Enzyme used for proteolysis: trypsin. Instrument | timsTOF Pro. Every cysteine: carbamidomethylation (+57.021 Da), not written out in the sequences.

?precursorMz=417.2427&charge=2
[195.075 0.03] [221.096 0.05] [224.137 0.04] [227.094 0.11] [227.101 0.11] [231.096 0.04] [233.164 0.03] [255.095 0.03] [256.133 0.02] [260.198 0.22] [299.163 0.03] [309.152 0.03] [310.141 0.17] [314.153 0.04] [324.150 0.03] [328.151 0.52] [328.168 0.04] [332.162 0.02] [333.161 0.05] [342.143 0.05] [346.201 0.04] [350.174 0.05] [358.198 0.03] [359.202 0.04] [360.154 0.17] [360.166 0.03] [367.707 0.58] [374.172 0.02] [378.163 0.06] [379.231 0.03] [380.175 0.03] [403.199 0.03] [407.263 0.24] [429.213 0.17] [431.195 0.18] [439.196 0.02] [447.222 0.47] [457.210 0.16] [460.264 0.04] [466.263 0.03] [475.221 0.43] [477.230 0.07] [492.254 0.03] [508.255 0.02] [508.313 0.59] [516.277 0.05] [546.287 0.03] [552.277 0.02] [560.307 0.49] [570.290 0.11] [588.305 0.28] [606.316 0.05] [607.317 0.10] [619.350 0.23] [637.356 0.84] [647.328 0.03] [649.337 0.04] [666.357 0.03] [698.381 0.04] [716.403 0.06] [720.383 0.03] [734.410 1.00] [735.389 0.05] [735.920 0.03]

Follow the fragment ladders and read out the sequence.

The neutral mass of the precursor (m/z 417.2427, 2+) is 832.471 Da.

Beginning at water plus a proton (19.018), read the y ions from the C-terminus:
y2 260.198: +241.180 = a gap that could be K + L/I
y3 407.263: +147.065 = F
y4 508.313: +101.050 = T
y5 637.356: +129.043 = E
y6 734.410: +97.054 = P
What remains between the final y ion and the whole peptide (MH+)? 99.07 = V

What the steps support is VPETF<gap 241.180>; they leave the rest open.

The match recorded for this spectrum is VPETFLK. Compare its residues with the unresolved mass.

241.180 = LK (calculated 241.179)
Its calculated mass is 832.469 Da, and the precursor gives 832.471.

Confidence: 99%
Fragment matches: 260.198 y_2+ | 407.263 y_3+ | 508.313 y_4+ | 637.356 y_5+ | 734.410 y_6+ | 367.707 y_6++ | 619.350 y_5-H2O+ | 716.403 y_6-H2O+ | 227.101 int(PE) | 231.096 int(ET) | 310.141 int(PET-H2O) | 328.151 int(PET) | 360.154 int(ETF-H2O) | 378.163 int(ETF) | 475.221 int(PETF) | 588.305 int(PETFL)